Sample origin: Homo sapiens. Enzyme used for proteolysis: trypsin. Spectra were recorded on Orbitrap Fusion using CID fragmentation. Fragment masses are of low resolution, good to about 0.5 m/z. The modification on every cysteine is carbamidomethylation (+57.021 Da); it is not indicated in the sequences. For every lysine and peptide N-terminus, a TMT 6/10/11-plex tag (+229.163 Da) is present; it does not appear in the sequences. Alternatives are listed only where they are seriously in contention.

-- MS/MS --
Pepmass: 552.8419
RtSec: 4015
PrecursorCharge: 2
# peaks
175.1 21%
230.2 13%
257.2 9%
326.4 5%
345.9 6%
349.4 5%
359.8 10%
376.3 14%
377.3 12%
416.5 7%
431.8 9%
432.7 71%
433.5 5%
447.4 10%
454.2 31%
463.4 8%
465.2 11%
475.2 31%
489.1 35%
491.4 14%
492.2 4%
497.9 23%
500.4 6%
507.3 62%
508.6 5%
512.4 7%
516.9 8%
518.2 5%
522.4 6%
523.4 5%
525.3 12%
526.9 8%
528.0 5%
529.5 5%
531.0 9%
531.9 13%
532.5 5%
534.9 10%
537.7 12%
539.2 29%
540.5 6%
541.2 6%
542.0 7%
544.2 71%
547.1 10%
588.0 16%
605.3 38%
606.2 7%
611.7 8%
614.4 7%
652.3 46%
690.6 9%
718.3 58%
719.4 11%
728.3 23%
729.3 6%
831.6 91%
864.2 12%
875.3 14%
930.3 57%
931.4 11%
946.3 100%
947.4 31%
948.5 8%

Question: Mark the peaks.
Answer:
mz,ion
175.1,y1
257.2,y2-NH3
349.4,a1
463.4,a2
491.4,b2
492.2,b2 iso1
500.4,y4
544.2,precursor-H2O^2+
605.3,b3
606.2,b3 iso1
614.4,y5
718.3,b4
719.4,b4 iso1
728.3,y6
729.3,y6 iso1
831.6,b5
930.3,b6
931.4,b6 iso1

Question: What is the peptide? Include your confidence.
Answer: FNNILVR, very strong

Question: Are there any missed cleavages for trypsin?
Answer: None.

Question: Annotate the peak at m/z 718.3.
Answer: m/z 718.3 is due to b4, that is, the first 4 residues (FNNI), charge 1+.

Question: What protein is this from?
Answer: Arylacetamide deacetylase (AADAC, P22760), residues 86 to 92.